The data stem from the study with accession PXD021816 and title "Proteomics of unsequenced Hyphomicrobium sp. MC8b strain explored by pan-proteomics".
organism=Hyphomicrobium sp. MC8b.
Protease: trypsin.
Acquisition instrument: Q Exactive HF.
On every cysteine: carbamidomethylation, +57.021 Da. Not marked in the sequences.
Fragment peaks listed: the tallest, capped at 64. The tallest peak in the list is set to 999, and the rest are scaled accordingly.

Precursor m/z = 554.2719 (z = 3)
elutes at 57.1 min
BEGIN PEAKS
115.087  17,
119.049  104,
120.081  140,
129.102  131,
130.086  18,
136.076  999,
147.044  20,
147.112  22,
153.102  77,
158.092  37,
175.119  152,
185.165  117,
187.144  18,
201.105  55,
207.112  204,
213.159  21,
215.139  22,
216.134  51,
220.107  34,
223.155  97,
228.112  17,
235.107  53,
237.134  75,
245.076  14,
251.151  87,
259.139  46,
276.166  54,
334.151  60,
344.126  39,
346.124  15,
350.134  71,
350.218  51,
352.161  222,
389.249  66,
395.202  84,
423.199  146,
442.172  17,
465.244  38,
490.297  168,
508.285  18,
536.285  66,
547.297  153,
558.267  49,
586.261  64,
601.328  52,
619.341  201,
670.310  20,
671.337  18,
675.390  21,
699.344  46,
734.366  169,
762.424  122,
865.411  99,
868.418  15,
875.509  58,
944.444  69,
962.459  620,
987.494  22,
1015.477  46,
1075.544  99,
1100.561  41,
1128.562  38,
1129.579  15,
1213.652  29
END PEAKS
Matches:
* YADVHLPMDETLTR - 99%
Mods: none
Backbone bonds with an ion: 11 of 13
Observed mass: 1659.794 Da
Residues whose order the peaks leave open: Y1-A2, V4-H5
Labelled peaks:
136.076,imm(Y)
962.459,y8
352.161,int. DVH
207.112,a2
619.341,y5
734.366,y6
490.297,y4
175.119,y1
423.199,int. ADVH
1075.544,y9
865.411,y7
223.155,int. HL-CO
251.151,int. HL
237.134,int. VH
350.134,b3
944.444,y8-H2O
389.249,y3
586.261,b5
276.166,y2
235.107,b2
601.328,y5-H2O
350.218,int. VHL
558.267,a5
699.344,b6
259.139,y2-NH3
344.126,int. PMD
465.244,int. DVHL
158.092,y1-NH3
215.139,int. TL
187.144,int. TL-CO
346.124,int. DET
245.076,int. DE